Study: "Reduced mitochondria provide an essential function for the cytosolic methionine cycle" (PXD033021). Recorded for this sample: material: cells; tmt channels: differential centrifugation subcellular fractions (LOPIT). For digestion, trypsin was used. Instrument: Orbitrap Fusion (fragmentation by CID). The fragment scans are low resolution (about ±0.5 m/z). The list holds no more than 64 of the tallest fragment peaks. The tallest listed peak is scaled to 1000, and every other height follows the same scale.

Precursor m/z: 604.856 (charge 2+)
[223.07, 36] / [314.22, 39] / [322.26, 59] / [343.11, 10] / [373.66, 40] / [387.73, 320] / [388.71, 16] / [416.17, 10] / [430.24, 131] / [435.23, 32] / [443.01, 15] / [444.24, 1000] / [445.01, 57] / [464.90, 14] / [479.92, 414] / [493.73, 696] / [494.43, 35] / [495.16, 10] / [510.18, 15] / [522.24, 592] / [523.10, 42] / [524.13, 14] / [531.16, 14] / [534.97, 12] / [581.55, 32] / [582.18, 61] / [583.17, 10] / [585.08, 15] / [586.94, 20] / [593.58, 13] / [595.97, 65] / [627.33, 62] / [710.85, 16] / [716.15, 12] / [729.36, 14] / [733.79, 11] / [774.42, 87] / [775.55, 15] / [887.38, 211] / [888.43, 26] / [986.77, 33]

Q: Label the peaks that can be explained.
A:
223.07  y2
322.26  y3
435.23  y4
582.18  y5
627.33  b3
774.42  b4
387.73  b4++
887.38  b5
444.24  b5++
986.77  b6
493.73  b6++
522.24  b7++
595.97  parent-H2O++
583.17  y5 13C
775.55  b4 13C
888.43  b5 13C

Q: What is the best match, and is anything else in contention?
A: (tmt)-LHFFLVGF (prob. 0.99)

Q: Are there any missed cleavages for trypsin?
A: None present.

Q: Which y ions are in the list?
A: y2, y3, y4 and y5.

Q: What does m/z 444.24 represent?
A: The peak at m/z 444.24 belongs to b5++, i.e. the first 5 residues (LHFFL), charge 2+.